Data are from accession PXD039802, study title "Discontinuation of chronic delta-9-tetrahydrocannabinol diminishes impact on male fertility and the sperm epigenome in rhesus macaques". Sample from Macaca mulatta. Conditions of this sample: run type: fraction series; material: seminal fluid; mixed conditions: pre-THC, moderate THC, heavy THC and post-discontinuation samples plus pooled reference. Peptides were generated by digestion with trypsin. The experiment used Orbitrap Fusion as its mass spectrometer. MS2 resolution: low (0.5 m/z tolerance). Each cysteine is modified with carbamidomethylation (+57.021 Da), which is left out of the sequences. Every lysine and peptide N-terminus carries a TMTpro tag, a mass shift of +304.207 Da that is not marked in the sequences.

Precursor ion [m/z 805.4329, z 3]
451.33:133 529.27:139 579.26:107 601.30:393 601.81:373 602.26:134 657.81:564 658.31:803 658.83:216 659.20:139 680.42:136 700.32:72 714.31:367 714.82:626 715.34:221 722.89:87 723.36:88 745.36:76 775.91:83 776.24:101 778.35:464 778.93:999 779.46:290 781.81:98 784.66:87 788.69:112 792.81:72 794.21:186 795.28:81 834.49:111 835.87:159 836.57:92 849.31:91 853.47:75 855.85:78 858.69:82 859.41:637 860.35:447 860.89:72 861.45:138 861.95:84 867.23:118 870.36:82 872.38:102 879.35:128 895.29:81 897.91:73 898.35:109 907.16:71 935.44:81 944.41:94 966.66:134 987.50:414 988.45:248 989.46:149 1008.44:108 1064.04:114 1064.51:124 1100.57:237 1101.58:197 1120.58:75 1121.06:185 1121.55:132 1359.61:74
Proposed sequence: SFHSFYQLLQGGSEQILR
Posterior probability: 0.99
Next best: none
Calculated mass: 2413.2715 Da
Backbone bonds with an ion: 9 of 17
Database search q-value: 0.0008
Order not shown by the fragments: S1-Q7, Q15-I16
Assignments:
y4 529.27
b7++ 601.30
b8++ 657.81
y5 658.31
b9++ 714.82
b10++ 778.35
b12++ 835.87
y8 859.41
y8 13C 860.35
y15-H2O++ 860.89
y9 987.50
y9 13C 988.45
b16++ 1064.51
y10 1100.57
y10 13C 1101.58
b17++ 1121.06